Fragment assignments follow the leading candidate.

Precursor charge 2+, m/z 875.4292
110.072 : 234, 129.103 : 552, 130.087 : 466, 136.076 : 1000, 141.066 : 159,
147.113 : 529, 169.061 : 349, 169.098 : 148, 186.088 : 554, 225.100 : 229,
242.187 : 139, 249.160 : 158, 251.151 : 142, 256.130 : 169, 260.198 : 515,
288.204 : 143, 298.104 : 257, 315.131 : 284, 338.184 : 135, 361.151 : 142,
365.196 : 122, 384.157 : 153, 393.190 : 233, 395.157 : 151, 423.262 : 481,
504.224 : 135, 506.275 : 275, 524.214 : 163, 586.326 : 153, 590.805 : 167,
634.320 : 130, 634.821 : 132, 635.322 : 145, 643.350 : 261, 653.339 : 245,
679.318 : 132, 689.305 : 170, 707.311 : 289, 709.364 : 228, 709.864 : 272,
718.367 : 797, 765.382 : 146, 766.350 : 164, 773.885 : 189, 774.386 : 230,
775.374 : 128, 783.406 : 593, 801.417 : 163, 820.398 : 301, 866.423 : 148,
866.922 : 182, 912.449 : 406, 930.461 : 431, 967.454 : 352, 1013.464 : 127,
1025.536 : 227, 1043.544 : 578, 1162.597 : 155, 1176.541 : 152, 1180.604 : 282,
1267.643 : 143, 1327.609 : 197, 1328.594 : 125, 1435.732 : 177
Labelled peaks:
| m/z | ion |
|---|---|
| 147.113 | y1 |
| 260.198 | y2 |
| 423.262 | y3 |
| 586.326 | y4 |
| 643.350 | y5 |
| 801.417 | y7 |
| 930.461 | y8 |
| 1043.544 | y9 |
| 1180.604 | y10 |
| 590.805 | y10 2+ |
| 1267.643 | y11 |
| 634.320 | y11 2+ |
| 1435.732 | y13 |
| 718.367 | y13 2+ |
| 186.088 | b2 |
| 315.131 | b3 |
| 707.311 | b7 |
| 820.398 | b8 |
| 1327.609 | b13 |
| 129.103 | y1-H2O |
| 130.087 | y1-NH3 |
| 242.187 | y2-H2O |
| 783.406 | y7-H2O |
| 912.449 | y8-H2O |
| 1025.536 | y9-H2O |
| 1162.597 | y10-H2O |
| 709.364 | y13-H2O 2+ |
| 773.885 | y14-H2O 2+ |
| 169.061 | b2-NH3 |
| 298.104 | b3-NH3 |
| 395.157 | b4-NH3 |
| 689.305 | b7-H2O |
| 679.318 | a7 |
| 866.423 | prec-H2O 2+ |
| 866.922 | prec-NH3 2+ |
| 169.098 | internal-PA |
| 225.100 | internal-SH |
| 251.151 | internal-HL |
| 256.130 | internal-PAS |
| 338.184 | internal-SHL |
| 384.157 | internal-GYY |
| 393.190 | internal-PASH |
| 506.275 | internal-PASHL |
| 635.322 | internal-PASHLE |
| 110.072 | Imm-H |
| 136.076 | Imm-Y |
| 634.821 | y11 2+ isotope |
| 709.864 | y13-H2O 2+ isotope |
| 774.386 | y14-H2O 2+ isotope |
Putative IDs:
#1 ANEPASHLESAGYYLK [confident]
PTMs: none
Formula: C78H116N20O26
Bond coverage: 12 of 15
Protein match: Beta-glucuronidase (GUSB, P08236)
Measured neutral mass: 1748.844 Da

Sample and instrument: Taxonomy: Homo sapiens. The method of fragmentation was HCD.